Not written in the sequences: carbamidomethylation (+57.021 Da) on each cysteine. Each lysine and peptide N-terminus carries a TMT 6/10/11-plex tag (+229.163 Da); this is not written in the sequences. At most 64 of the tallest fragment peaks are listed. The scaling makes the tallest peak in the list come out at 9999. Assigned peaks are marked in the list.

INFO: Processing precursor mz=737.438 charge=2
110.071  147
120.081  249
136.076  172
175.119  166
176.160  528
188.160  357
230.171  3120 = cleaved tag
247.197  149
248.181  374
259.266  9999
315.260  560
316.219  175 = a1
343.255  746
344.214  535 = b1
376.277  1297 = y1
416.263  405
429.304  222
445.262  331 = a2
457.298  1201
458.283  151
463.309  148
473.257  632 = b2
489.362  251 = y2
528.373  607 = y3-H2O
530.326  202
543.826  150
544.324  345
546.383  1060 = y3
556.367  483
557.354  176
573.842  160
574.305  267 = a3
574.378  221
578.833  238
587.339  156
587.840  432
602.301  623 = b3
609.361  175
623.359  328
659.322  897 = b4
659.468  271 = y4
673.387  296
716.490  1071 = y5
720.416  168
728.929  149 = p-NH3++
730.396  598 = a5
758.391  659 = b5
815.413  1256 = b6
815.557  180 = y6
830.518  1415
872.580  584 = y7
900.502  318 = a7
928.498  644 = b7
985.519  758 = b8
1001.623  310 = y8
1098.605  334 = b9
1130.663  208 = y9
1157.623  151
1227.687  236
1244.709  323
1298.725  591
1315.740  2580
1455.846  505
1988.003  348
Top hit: NEEGVGIGIK (99%)
Modifications: only the fixed ones
Molecular formula: C59[13C]8H114N14[15N]2O20
Bonds covered: 9 of 9
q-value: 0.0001
Source protein: Glyoxal reductase (yvgN, O32210)
Organism: Bacillus subtilis
Precursor neutral mass: 1472.861 Da
Order not fixed by the main ion series: none

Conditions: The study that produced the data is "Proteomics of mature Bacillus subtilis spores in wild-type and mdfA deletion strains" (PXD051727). The sample analysed here came from Bacillus subtilis PY79. The digestion used trypsin. Spectra were acquired on Orbitrap Fusion.